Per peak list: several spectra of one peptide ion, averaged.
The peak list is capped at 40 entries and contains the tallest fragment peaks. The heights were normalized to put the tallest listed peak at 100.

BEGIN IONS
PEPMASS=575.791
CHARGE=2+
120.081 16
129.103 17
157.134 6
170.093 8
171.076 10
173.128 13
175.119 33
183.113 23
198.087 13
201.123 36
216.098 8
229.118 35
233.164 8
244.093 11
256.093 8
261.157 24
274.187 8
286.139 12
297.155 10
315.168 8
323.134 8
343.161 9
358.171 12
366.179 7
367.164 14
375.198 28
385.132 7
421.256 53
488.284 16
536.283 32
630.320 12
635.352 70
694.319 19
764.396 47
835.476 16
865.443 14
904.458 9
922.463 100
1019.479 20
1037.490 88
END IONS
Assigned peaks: y8 = 922.463 | y9 = 1037.490 | y5 = 635.352 | y3 = 421.256 | y6 = 764.396 | a2 = 201.123 | b2 = 229.118 | y1 = 175.119 | y4 = 536.283 | y9-H2O = 1019.479 | imm F = 120.081 | y7 = 865.443 | b3 = 286.139 | y8-H2O = 904.458 | y2 = 274.187
Top candidate: IDGTEVDFVR
Confidence: high, 99%
Alternative assignments: none close
Mods: none; Molecular formula: C50H79N13O18; Theoretical neutral mass: 1149.5666 Da; Bonds covered: 9 of 9; Source protein: Iron-sulfur cluster assembly protein SufA (sufA, P77667); Protein's organism: Escherichia coli; Order taken from the database: none

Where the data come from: The specimen is from Escherichia coli. The experiment used HCD for fragmentation.